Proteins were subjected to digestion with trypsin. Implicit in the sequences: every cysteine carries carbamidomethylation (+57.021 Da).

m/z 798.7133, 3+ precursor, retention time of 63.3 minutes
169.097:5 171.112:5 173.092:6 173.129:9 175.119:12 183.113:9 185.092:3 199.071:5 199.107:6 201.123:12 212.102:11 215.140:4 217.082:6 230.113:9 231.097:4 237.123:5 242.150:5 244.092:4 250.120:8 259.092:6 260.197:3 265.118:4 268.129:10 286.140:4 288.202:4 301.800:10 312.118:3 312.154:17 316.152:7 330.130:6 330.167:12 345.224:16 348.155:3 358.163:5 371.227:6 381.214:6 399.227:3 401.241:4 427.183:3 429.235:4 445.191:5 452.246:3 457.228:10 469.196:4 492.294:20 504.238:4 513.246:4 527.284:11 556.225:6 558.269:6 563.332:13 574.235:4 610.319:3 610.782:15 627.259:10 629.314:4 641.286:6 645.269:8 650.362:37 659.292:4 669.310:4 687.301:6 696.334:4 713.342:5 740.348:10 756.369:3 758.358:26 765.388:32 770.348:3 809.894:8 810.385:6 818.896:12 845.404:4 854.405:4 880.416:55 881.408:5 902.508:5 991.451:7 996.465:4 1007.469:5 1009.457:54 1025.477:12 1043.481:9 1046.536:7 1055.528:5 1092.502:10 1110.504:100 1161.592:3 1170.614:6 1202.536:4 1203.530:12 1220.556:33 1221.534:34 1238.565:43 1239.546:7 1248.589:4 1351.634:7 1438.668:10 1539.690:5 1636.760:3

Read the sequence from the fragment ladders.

Precursor neutral mass is 2393.118 Da (m/z 798.7133, charge state 3+).

The y ions, taken from the C-terminus, build up from water plus a proton (19.018):
y1 175.119: +156.101 = R
y2 288.202: +113.083 = L/I
y3 345.224: +57.022 = G
y4 492.294: +147.070 = F
y5 563.332: +71.038 = A
y6 650.362: +87.030 = S
y7 765.388: +115.026 = D
y8 880.416: +115.028 = D
y9 1009.457: +129.041 = E
y10 1110.504: +101.047 = T
y11 1238.565: +128.061 = Q
y12 1351.634: +113.069 = L/I
y13 1438.668: +87.034 = S
y15 1636.760: +198.092 = a gap, perhaps P + T
MH+ exceeds the last y ion by 757.37, corresponding to a stretch that the mass alone does not identify

The b ions, taken from the N-terminus, build up from a proton (1.007):
b2 201.123: +200.116 = a gap, perhaps L/I + S, or T + V
b3 330.167: +129.044 = E
b4 429.235: +99.068 = V
b5 558.269: +129.034 = E
b7 758.358: +200.089 = a gap, perhaps A + E
b? 1043.481: +285.123 = a stretch that the mass alone does not identify

From these steps alone: [200.116 Da]EVE[200.089 Da][198.092 Da]SLQTEDDSAFGLR. I and L are not distinguished.

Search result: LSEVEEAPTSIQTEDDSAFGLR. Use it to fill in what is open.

200.116 Da is LS, whose residues add up to 200.116.
200.089 Da is EA, whose residues add up to 200.080.
198.092 Da is PT, whose residues add up to 198.100.
Total: 2393.123 Da calculated, 2393.118 Da from the precursor.

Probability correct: 99%
Ion assignments: 169.097 = AP internal | 171.112 = GL internal | 173.129 = a2 | 175.119 = y1 | 183.113 = b2-H2O | 199.071 = SE-H2O internal | 199.107 = PT internal | 201.123 = b2 | 212.102 = QT-H2O internal | 217.082 = SE internal | 230.113 = QT internal | 231.097 = TE internal | 242.150 = IQ internal | 259.092 = EE internal | 268.129 = PTS-H2O internal | 286.140 = PTS internal | 288.202 = y2 | 312.118 = EEA-H2O internal | 312.154 = b3-H2O | 316.152 = SEV internal | 330.130 = EEA internal | 330.167 = b3 | 345.224 = y3 | 358.163 = EVE internal | 401.241 = a4 | 427.183 = EEAP internal | 429.235 = b4 | 445.191 = SEVE internal | 492.294 = y4 | 527.284 = PTSIQ internal | 558.269 = b5 | 563.332 = y5 | 610.782 = y11-H2O²⁺ | 650.362 = y6 | 669.310 = b6-H2O | 740.348 = b7-H2O | 758.358 = b7 | 765.388 = y7 | 809.894 = y15-H2O²⁺ | 810.385 = y15-NH3²⁺ | 818.896 = y15²⁺ | 845.404 = y16-H2O²⁺ | 854.405 = y16²⁺ | 880.416 = y8 | 991.451 = y9-H2O | 1009.457 = y9 | 1025.477 = b10-H2O | 1043.481 = b10 | 1092.502 = y10-H2O | 1110.504 = y10 | 1220.556 = y11-H2O | 1221.534 = y11-NH3 | 1238.565 = y11 | 1351.634 = y12 | 1438.668 = y13 | 1636.760 = y15